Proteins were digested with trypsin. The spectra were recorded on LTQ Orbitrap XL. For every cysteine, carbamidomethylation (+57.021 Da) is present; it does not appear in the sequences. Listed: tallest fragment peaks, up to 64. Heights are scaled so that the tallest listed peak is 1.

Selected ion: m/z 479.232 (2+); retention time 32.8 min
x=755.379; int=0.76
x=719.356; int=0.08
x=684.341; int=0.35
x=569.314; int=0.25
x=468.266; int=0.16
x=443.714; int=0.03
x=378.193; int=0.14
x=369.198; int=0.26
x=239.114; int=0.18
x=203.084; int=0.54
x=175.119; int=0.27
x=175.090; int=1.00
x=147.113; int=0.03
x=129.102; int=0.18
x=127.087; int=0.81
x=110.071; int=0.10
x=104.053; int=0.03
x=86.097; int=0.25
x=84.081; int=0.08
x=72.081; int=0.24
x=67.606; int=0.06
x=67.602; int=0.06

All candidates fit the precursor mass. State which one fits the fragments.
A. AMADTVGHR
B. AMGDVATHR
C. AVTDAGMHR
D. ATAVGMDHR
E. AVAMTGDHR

The answer is A, AMADTVGHR. b and y ion matches: 9 for A, 5 for B, 2 for C, 2 for D and 2 for E.

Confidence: 99%
Assignments: Imm-V = 72.081; Imm-M = 104.053; Imm-H = 110.071; a2 = 175.090; y1 = 175.119; b2 = 203.084; y3 = 369.198; y7^2 = 378.193; y8^2 = 443.714; y4 = 468.266; y5 = 569.314; y6 = 684.341; y7 = 755.379